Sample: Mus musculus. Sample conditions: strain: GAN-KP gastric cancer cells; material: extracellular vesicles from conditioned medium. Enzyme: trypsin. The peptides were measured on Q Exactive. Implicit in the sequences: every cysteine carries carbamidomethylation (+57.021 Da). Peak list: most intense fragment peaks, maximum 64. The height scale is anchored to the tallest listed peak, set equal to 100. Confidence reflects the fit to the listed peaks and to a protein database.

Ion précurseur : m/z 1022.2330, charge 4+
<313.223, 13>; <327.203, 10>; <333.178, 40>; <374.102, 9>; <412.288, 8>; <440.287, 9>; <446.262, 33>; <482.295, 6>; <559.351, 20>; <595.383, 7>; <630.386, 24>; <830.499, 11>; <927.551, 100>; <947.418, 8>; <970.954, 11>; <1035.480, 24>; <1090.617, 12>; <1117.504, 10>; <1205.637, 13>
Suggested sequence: LGGLVQPHDGQCHLNEANEYTASNQM[Oxidation]DYPSLALLGEK
Confidence: probable
Mods: oxidation on M26 | Calculated mass: 4084.8895 Da | Precursor error: +3.3 ppm | Matched intensity: 87% | Bonds covered: 11 of 36 | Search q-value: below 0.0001 | Species: Mus musculus | Neutral mass: 4084.903 Da
Peaks accounted for: 327.20: internal GGLV; 333.18: y(3); 440.29: b(5); 446.26: y(4); 482.30: internal PSLAL; 559.35: y(5); 595.38: internal PSLALL; 630.39: y(6); 830.50: y(8); 927.55: y(9); 970.95: b(18) 2+; 1035.48: b(19) 2+; 1090.62: y(10); 1205.64: y(11)